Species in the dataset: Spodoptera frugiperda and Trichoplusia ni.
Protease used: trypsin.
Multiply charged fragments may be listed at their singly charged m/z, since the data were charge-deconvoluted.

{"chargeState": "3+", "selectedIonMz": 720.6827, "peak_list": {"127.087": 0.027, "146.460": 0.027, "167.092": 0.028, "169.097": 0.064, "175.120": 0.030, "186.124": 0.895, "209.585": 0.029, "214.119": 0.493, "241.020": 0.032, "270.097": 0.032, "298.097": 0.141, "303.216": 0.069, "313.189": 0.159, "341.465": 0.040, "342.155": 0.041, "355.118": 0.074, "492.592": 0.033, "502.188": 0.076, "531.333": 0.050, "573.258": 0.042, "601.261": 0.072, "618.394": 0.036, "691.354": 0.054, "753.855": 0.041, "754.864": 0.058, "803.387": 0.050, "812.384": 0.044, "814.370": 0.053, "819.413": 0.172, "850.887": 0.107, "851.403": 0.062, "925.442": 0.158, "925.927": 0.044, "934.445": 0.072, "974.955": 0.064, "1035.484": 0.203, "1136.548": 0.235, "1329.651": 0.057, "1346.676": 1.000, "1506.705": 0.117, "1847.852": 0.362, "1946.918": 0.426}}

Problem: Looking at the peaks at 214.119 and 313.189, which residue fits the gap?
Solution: The step is 99.070; valine (V) has residue mass 99.068 and matches it.

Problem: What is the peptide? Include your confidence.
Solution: NVVFGHC[Carbamidomethyl]PLTTDQC[Carbamidomethyl]IDRK, 99%

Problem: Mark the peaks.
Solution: 303.216: y2, 531.333: y4, 691.354: y5, 819.413: y6, 934.445: y7, 1035.484: y8, 1136.548: y9, 1346.676: y11, 1506.705: y12, 753.855: y12++, 850.887: y14++, 1847.852: y15, 1946.918: y16, 214.119: b2, 313.189: b3, 814.370: b7, 1329.651: y11-NH3, 186.124: a2, 298.097: internal HC[Carbamidomethyl], 342.155: internal FGH, 355.118: internal GHC[Carbamidomethyl], 502.188: internal FGHC[Carbamidomethyl]